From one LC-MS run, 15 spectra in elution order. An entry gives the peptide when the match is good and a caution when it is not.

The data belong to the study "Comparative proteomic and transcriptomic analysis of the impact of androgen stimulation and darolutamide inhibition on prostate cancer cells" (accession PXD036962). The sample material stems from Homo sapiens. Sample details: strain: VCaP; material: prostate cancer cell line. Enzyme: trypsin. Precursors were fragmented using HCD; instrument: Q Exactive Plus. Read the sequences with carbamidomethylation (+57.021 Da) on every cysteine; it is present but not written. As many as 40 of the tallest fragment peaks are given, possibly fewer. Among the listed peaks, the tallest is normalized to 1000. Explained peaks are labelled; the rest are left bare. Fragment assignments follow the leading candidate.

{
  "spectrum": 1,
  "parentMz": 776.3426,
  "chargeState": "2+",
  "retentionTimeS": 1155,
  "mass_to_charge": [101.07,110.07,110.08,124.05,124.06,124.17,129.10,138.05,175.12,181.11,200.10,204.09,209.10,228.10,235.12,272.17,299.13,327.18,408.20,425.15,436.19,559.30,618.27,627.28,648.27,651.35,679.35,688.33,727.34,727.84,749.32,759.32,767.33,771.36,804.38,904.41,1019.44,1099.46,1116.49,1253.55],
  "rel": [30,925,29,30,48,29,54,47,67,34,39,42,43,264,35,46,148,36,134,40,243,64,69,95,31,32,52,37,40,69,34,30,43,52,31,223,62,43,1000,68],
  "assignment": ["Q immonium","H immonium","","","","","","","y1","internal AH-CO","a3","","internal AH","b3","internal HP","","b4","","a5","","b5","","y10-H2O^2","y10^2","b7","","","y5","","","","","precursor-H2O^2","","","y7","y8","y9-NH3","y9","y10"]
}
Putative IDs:
1. (+27.99)-GAAAHPDSEEQQQR (prob. 0.85)

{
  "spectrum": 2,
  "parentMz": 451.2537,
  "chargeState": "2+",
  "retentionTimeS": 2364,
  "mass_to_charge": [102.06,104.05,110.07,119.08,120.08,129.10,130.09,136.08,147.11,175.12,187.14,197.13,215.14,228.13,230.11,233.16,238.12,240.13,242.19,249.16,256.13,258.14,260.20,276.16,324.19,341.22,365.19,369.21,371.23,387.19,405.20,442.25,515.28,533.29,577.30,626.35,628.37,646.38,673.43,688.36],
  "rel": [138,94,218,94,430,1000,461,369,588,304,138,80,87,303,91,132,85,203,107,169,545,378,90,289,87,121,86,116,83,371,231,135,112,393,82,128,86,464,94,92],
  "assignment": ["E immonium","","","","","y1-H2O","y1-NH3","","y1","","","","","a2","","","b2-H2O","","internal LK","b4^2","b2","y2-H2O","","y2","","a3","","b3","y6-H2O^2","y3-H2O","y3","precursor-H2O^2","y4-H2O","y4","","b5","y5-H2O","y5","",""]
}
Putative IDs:
1. (+27.99)-NLLKEEK (prob. 0.85)

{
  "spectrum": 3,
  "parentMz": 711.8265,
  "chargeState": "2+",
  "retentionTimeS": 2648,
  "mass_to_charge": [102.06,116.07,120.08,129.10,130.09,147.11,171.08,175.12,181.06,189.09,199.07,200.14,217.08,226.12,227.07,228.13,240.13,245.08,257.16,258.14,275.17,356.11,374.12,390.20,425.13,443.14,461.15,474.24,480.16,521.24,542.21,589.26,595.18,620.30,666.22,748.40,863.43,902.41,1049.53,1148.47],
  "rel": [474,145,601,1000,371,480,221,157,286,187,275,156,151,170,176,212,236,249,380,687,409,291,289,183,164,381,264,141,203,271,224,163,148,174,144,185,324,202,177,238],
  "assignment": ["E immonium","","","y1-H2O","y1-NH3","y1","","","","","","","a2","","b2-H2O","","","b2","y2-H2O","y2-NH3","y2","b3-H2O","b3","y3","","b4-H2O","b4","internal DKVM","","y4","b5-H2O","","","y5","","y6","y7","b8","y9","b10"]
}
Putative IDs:
1. (+27.99)-ESESVDKVMDQK (prob. 0.85)

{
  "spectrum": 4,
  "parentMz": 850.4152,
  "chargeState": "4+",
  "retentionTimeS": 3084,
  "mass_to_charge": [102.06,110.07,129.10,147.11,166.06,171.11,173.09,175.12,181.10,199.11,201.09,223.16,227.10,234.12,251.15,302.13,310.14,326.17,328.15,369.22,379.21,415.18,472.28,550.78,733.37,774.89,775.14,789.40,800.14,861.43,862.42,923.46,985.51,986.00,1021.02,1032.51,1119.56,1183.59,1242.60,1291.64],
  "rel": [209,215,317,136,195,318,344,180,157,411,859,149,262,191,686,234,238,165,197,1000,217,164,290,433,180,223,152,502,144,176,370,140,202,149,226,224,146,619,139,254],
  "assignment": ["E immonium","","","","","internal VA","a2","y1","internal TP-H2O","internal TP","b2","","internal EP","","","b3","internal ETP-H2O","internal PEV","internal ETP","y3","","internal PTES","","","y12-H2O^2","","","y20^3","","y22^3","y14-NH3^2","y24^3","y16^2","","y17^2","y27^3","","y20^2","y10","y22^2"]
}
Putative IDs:
1. AETPTESVSEPEVATKQELQEEEEQTKPPR as its M+2 isotope (prob. 0.90)

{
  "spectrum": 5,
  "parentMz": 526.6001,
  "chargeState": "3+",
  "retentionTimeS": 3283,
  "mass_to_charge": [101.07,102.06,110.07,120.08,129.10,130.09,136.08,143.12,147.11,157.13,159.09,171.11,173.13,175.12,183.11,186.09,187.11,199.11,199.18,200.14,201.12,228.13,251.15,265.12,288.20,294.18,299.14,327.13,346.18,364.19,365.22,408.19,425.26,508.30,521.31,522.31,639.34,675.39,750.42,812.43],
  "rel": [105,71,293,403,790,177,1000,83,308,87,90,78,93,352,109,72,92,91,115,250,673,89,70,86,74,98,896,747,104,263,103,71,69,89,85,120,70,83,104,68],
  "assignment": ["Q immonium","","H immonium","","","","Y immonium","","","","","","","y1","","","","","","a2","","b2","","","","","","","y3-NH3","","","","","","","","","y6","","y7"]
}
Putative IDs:
1. NLLNM(+15.99)YHQALSTR as its M+1 isotope (prob. 0.20)
2. NLLN(+0.98)M(+15.99)YHQALSTR (prob. 0.05)
The extra dalton could be deamidation or an isotope peak.

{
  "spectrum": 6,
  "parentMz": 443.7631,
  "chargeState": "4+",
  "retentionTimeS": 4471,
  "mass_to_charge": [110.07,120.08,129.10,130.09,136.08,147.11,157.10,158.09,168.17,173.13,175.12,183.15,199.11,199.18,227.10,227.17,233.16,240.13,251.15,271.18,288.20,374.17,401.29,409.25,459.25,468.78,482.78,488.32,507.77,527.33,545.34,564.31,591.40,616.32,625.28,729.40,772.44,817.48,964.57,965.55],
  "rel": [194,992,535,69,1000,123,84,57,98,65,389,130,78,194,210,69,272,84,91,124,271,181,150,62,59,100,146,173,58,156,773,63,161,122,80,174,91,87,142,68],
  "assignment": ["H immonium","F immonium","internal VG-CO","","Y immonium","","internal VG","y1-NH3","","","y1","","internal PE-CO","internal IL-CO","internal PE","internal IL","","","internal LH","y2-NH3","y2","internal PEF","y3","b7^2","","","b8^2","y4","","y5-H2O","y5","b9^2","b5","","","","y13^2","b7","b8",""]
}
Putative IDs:
1. KVLHIPEFYVGSILR as its M+1 isotope (prob. 0.99)

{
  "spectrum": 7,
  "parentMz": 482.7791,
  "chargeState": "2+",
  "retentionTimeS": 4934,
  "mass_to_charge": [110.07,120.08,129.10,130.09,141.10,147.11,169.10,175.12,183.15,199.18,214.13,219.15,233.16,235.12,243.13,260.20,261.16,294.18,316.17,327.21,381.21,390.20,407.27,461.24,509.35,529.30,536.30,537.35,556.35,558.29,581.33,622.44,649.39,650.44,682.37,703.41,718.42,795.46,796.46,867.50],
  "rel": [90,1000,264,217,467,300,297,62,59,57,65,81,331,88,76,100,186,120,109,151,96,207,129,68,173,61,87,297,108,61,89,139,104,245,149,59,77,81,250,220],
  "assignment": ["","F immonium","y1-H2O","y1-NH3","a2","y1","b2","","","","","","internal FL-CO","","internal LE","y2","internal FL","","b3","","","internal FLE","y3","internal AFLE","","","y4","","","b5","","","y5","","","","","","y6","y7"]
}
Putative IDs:
1. PAFLEFLK (prob. 0.90)

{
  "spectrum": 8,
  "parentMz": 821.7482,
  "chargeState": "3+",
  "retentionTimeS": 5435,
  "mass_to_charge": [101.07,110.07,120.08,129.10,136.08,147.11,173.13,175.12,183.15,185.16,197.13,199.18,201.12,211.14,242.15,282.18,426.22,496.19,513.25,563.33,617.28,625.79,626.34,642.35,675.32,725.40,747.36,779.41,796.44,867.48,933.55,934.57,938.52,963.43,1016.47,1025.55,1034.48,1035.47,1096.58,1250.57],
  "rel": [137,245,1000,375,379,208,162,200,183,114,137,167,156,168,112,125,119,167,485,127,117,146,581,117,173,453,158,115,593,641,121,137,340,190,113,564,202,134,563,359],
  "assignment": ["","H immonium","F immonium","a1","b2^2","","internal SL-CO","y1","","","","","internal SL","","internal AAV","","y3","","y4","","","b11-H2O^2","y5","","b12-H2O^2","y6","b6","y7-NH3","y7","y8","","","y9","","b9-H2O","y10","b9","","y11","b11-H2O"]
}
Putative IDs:
1. (+27.99)-KNFESLSEAFSVASAAAVLSHNR (prob. 0.25)
2. KNFES(+27.99)LSEAFSVASAAAVLSHNR (prob. 0.15)
Same sequence; the site is what is uncertain.

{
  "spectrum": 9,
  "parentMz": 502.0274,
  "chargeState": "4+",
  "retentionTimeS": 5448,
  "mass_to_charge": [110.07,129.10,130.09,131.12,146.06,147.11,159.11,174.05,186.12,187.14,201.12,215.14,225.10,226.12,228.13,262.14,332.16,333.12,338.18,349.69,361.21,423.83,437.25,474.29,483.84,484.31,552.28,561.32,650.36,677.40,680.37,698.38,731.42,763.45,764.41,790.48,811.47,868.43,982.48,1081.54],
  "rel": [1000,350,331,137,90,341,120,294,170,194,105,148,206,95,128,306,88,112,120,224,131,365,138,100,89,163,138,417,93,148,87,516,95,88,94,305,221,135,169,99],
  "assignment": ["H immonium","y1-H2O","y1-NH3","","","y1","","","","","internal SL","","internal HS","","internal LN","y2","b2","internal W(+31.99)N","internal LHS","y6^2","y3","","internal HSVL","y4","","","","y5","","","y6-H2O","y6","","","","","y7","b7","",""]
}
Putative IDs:
1. IW(+31.99)NVHSVLNVLHSLVDK (prob. 0.85)

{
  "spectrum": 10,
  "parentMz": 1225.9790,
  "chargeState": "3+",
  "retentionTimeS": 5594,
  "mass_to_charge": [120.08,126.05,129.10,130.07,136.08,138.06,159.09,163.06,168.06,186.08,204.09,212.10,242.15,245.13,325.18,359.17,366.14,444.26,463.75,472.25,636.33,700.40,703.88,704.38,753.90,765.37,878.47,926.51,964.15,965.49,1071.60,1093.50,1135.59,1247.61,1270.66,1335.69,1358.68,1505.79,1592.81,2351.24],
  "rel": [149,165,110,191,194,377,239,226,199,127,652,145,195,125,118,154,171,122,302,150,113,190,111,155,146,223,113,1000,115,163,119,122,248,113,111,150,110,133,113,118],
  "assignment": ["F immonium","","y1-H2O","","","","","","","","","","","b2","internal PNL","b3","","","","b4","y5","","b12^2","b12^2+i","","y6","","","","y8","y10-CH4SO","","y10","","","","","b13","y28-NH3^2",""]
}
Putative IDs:
1. FPNLPPREDIINVLQETQFSAQGLSIEQTM(+15.99)LK as its M+3 isotope (prob. 0.75)
2. FPNLPPREDIINVLQETQFSAQ(+0.98)GLSIEQTM(+15.99)LK as its M+2 isotope (prob. 0.10)
The extra dalton could be deamidation or an isotope peak.

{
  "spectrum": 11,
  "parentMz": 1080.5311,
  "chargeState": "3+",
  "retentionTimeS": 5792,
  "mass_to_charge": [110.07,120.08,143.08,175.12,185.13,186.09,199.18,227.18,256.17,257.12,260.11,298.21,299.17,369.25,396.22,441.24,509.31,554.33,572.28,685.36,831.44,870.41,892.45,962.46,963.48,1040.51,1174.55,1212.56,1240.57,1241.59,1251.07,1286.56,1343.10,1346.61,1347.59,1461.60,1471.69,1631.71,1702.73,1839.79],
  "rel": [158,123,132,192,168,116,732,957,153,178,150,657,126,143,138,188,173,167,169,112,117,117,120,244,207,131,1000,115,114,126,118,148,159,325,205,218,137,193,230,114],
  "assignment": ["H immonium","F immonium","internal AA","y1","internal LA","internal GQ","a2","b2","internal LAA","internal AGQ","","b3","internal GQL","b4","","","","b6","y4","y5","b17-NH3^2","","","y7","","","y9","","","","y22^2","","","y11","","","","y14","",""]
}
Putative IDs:
1. LLAAGQLADALSQFHAAVDGDPDNYIAYYR as its M+1 isotope (prob. 0.90)

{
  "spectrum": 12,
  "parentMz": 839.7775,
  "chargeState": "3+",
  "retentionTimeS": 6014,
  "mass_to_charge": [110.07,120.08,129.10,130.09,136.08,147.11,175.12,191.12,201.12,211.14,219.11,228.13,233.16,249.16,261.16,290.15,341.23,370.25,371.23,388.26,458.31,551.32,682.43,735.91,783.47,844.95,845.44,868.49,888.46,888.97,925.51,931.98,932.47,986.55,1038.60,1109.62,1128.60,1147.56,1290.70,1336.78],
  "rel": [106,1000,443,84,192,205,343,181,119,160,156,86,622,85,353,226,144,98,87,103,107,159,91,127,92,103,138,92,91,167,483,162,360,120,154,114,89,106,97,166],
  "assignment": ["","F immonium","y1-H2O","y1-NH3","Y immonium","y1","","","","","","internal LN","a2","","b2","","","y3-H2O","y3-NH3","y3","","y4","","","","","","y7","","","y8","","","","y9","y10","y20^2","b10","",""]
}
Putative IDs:
1. LFEDATDKLNLM(+15.99)ALGGFLYQLK as its M+1 isotope (prob. 0.90)

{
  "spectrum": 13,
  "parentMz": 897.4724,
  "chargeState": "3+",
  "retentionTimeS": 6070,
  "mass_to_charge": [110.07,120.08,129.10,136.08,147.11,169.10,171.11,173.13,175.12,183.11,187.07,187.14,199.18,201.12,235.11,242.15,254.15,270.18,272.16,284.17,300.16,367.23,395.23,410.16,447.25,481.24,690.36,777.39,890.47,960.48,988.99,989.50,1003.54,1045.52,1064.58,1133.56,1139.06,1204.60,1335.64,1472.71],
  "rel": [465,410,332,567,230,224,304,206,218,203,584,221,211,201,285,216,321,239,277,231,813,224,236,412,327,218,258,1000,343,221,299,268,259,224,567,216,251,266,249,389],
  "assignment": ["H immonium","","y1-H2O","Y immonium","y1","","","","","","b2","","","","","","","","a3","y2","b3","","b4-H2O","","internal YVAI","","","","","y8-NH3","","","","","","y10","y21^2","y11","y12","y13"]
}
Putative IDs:
1. EGIISTLGYVAIHMAGVQTGLYMHK as its M+1 isotope (prob. 0.90)

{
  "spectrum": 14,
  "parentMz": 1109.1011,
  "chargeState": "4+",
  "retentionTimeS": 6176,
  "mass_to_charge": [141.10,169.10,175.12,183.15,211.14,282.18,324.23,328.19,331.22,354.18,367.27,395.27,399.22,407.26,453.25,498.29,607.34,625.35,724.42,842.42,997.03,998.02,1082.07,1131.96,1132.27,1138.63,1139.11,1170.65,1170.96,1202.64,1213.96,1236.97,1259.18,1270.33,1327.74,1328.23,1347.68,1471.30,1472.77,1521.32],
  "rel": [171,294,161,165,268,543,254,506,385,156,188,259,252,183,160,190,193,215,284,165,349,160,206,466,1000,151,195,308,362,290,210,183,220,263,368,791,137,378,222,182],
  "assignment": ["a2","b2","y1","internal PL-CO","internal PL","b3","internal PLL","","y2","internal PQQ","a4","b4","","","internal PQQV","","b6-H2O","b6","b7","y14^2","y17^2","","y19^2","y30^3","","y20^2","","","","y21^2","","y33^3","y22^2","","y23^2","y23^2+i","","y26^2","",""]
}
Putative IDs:
1. APLLTEVAEDPQQVSTVHLQLGLPLVFIVSQQATYEADRR as its M+1 isotope (prob. 0.85)

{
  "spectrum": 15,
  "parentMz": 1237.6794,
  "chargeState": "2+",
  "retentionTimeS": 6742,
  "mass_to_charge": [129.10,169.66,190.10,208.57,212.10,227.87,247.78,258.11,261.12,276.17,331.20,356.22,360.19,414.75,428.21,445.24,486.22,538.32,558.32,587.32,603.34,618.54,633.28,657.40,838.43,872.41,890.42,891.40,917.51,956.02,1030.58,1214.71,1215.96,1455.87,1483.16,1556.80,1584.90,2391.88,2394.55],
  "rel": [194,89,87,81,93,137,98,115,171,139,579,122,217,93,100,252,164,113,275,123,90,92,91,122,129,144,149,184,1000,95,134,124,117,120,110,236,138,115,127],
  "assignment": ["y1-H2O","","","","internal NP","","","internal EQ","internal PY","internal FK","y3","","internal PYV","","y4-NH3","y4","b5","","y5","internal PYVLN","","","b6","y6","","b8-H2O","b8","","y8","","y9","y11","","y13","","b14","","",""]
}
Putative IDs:
1. DIAGEFKEQLQALIPYVLNPSK as its M+1 isotope (prob. 0.98)